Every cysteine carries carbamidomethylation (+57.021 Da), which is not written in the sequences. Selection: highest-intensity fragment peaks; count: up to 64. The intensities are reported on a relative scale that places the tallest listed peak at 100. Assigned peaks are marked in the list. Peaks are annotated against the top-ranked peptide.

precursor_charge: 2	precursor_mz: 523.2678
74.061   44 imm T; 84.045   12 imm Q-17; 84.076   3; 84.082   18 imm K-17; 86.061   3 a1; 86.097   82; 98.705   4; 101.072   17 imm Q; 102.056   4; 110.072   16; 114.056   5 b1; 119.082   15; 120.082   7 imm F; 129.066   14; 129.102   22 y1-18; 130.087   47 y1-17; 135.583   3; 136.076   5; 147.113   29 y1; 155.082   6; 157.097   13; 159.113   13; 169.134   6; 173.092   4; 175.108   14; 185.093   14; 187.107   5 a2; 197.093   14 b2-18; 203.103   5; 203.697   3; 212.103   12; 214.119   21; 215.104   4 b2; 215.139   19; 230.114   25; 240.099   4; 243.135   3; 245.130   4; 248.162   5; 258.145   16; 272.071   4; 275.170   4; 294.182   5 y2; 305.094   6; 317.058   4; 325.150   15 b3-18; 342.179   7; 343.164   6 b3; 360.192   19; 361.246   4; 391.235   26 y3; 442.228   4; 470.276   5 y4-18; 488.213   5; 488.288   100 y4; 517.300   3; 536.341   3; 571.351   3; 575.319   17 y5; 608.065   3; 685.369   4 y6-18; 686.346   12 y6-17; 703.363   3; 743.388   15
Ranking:
- [Acetyl]-ATQQSPPFK - very likely, 90%
Modifications: acetylation on the N-terminus
Calculated mass: 1044.5240 Da
Explained intensity: 50%
Cleavages seen: 8 of 8
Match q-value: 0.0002
Protein: Uncharacterized protein (SMACR_06648, A0A8S8ZUL5)
Position in protein: 2-10
Organism: Sordaria macrospora
Residues whose order the peaks leave open: none

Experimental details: The sample was taken from Sordaria macrospora. Conditions of this sample: genotype: wild type; medium: SWG medium. Enzymatic digestion was performed using trypsin. Note that the data were acquired on Q Exactive HF with HCD fragmentation.